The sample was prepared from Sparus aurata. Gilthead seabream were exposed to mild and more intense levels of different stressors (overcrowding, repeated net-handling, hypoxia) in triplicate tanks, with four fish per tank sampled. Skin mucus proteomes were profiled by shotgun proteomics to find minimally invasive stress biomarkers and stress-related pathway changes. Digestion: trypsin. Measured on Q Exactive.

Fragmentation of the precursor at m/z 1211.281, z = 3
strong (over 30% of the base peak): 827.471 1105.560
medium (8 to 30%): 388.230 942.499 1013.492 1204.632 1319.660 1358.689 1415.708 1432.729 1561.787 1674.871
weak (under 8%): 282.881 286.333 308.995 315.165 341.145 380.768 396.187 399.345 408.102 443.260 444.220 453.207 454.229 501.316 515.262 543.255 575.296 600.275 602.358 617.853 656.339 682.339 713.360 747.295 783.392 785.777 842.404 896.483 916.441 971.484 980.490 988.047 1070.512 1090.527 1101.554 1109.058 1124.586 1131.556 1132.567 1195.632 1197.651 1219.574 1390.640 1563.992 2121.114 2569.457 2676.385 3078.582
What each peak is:
  315.165 b3
  341.145 internal PQD
  388.230 y4
  396.187 internal PPSN
  443.260 b4
  454.229 internal PQDL
  501.316 y5
  543.255 internal PPSNF
  602.358 y6
  656.339 internal PPSNFL
  682.339 internal PQDLLD
  783.392 b7
  827.471 y8
  896.483 b8
  942.499 y9
  1105.560 y10
  1109.058 y20²⁺
  1124.586 b10
  1195.632 b11
  1204.632 y11
  1319.660 y12
  1358.689 b12
  1415.708 b13
  1432.729 y13
  1561.787 y14
  1674.871 y15
Sequence: LNSKPQDLLDAYGPPSNFLEIDVYDPQTIGVGR
P(correct): 0.99
Modifications: none
Elemental formula: C163H251N41O53
Intensity explained: 75%
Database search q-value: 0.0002
Protein match: Sorting nexin 12 (SNX12, A0A671VAL4)
Protein positions: 10-42
Order taken from the database: L1-S3, P5-D7, L9-D10, P14-F18, P26-Q27, G30-R33